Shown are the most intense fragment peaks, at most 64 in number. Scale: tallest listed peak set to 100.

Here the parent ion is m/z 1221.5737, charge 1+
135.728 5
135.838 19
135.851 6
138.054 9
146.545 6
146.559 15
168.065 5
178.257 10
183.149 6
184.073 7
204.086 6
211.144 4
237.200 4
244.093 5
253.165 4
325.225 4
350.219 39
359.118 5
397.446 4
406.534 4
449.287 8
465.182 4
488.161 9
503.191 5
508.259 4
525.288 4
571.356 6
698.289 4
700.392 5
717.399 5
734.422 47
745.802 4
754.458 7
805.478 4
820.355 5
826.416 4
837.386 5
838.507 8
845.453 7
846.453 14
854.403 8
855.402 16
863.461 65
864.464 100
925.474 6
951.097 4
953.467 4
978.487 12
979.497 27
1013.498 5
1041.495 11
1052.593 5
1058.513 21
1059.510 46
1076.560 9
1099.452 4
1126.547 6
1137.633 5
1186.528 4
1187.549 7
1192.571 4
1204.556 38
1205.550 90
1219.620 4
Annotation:
y6	734.422
y7	863.461
y8	978.487
b2	244.093
b3	359.118
b4	488.161
b6	698.289
b7	854.403
b8	953.467
y6-17	717.399
y7-18	845.453
a8	925.474
parent-17	1204.556
Proposed peptide: NEDEPIRVSY (prob. 99%)
Formula: C52H80N14O20 | Calculated mass: 1220.5673 Da | Precursor mass error: -0.7 ppm | Matched intensity: 26% | Bonds covered: 6 of 9 | Protein match: OTU domain-containing protein 5 (OTUD5, Q96G74) | Species: Homo sapiens | Observed mass: 1220.566 Da | Stretches of unproven order: N1-E2, P5-I6, S9-Y10

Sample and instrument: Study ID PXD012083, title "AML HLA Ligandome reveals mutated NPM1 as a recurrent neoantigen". Organism of origin: Homo sapiens. Recorded for this sample: clinical group: acute myeloid leukemia; extract: HLA-bound peptides (immunoprecipitation). Undigested sample; no protease applied. Fragmentation type: HCD.